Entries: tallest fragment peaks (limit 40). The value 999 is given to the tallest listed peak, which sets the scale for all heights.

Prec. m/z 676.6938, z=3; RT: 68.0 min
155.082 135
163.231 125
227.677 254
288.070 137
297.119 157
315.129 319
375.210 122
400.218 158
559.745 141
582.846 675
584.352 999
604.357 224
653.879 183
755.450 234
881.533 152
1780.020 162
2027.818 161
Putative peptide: EANIYMVPQNIK(carb)PALQR (uncertain, 40%)
Precursor neutral mass: 2027.060 Da
Peaks accounted for: 584.352: y5, 755.450: y6, 604.357: y10++, 653.879: y11++, 315.129: b3, 297.119: b3-H2O

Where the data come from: The sample analysed here came from Homo sapiens. Experimental condition: material: colon biopsy tissue; clinical group: severe ulcerative colitis; treatment: none (no infliximab history). Digest: trypsin. Fragmentation by HCD; spectra measured on Orbitrap Exploris 480.